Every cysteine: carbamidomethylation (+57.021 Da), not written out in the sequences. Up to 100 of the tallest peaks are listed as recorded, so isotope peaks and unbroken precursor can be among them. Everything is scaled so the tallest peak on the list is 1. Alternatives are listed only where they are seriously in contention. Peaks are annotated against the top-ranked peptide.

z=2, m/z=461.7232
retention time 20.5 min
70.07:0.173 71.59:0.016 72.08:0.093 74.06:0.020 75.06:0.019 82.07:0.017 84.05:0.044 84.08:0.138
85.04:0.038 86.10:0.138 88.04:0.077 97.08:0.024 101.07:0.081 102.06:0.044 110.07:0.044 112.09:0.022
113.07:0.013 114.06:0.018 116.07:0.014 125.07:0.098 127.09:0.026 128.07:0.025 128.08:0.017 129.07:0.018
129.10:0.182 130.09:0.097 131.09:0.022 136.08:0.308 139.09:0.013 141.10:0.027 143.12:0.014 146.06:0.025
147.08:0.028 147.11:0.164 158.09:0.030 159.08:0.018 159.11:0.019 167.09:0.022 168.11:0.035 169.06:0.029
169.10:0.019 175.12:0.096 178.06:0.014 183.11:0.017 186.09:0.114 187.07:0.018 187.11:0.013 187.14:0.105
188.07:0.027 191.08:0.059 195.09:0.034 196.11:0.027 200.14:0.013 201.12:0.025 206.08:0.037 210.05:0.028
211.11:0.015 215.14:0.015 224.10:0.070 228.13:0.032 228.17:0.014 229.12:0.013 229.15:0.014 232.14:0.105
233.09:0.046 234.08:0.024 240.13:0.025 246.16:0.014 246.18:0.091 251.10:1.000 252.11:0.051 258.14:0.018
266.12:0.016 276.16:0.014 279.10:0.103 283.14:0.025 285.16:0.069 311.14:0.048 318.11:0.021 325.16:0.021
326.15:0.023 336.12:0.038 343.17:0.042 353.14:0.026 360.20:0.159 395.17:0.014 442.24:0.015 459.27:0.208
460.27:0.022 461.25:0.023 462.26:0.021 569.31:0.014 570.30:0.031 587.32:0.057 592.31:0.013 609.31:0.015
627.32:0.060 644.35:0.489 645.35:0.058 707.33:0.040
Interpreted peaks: 175.12 = y1+ +R, 232.14 = y2+ +G, 360.20 = y3+ +Q, 459.27 = y4+ +V, 587.32 = y5+ +Q, 644.35 = y6+ +G, 279.10 = b2+ +DY, 336.12 = b3+ +G, 158.09 = y1-NH3+, 343.17 = y3-NH3+, 442.24 = y4-NH3+, 570.30 = y5-NH3+, 627.32 = y6-NH3+, 318.11 = b3-H2O+, 88.04 = a1+, 251.10 = a2+, 186.09 = int(GQ), 200.14 = int(QV-CO), 228.13 = int(QV), 285.16 = int(GQV), 72.08 = immonium V, 84.05 = immonium Q-NH3, 101.07 = immonium Q, 112.09 = immonium R-NH3, 136.08 = immonium Y, 252.11 = a2+ 13C, 460.27 = y4+ 13C, 645.35 = y6+ 13C
Hits: {"DYGQVQGR": "confident, 99%"}
Modifications: none
Mass error: +1.5 ppm
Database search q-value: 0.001
From protein: cathepsin X (cpz-2, P92005)
Location: 350-357
Measured neutral mass: 921.432 Da
Residues the ladder does not order: D1-Y2

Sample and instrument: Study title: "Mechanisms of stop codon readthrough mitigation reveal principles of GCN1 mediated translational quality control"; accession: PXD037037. Species in the dataset: Caenorhabditis elegans and Homo sapiens. The sample was digested using trypsin. Recorded with HCD fragmentation (instrument: Q Exactive HF).